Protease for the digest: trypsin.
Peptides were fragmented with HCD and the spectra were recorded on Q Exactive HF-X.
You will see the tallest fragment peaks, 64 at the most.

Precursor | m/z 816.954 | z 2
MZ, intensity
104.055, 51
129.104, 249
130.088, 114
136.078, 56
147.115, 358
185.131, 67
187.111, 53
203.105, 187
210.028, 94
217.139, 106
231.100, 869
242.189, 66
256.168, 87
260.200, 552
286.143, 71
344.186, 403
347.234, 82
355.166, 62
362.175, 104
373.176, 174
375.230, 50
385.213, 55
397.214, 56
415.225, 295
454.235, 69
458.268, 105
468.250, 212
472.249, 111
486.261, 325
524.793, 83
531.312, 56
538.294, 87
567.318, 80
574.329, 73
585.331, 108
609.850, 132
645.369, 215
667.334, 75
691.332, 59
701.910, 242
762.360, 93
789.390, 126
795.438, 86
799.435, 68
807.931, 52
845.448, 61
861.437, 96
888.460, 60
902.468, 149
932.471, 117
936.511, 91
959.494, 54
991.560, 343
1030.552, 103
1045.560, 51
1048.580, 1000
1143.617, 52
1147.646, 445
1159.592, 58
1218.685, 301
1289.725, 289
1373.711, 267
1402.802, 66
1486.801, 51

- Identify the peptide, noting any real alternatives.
  TEIAAVGPVKEYDLK
ID confidence: 99%
Other candidates: none close

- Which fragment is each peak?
    129.104 y1-H2O
  130.088 y1-NH3
  136.078 imm(Y)
  147.115 y1
  185.131 internal IA
  203.105 a2
  231.100 b2
  242.189 y2-H2O
  256.168 internal IAA
  260.200 y2
  344.186 b3
  375.230 y3
  385.213 internal EIAA
  397.214 b4-H2O
  415.225 b4
  458.268 a5
  468.250 b5-H2O
  486.261 b5
  524.793 y9++
  538.294 y4
  567.318 b6-H2O
  574.329 y10++
  585.331 b6
  609.850 y11++
  645.369 y12++
  667.334 y5
  701.910 y13++
  795.438 y6
  991.560 y8
  1048.580 y9
  1147.646 y10
  1218.685 y11
  1289.725 y12
  1373.711 b13
  1402.802 y13
  1486.801 b14